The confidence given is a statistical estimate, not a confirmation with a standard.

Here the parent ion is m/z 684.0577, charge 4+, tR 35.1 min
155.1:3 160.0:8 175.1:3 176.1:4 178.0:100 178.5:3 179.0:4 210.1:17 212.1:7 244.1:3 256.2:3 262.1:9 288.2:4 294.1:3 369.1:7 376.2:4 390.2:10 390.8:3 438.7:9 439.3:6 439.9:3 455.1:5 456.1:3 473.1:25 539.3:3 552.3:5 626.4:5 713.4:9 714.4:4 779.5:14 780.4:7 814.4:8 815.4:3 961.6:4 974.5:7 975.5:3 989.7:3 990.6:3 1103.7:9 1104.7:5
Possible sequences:
1) IRHEENPINPGVDQC[Carbamidomethyl]C[Carbamidomethyl]TSSYSNR - 0.99
Chemical formula: C110H173N37O41S2
Calculated mass: 2732.2031 Da
Mass error: -0.5 ppm
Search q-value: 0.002
Measured neutral mass: 2732.202 Da
Termini: one end was not made by the enzyme
Residues whose order the peaks leave open: I1-N6, P10-C15, S21-N22
Fragment assignments:
155.1 3 none
160.0 8 none
175.1 3 y1
176.1 4 none
178.0 100 none
178.5 3 none
179.0 4 none
210.1 17 none
212.1 7 none
244.1 3 none
256.2 3 none
262.1 9 none
288.2 4 none
294.1 3 none
369.1 7 none
376.2 4 y3
390.2 10 b6(2+) or b3-NH3
390.8 3 none
438.7 9 b7(2+)
439.3 6 none
439.9 3 none
455.1 5 none
456.1 3 none
473.1 25 none
539.3 3 y4
552.3 5 b9(2+)
626.4 5 y5
713.4 9 y6
714.4 4 y6 iso1
779.5 14 b6
780.4 7 b6 iso1
814.4 8 y7
815.4 3 y7 iso1
961.6 4 a8
974.5 7 y8
975.5 3 y8 iso1
989.7 3 b8
990.6 3 none
1103.7 9 b9
1104.7 5 b9 iso1

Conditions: The peptides come from proteins digested with trypsin. Precursors were fragmented using HCD. Fragment m/z values are accurate only to about 0.5.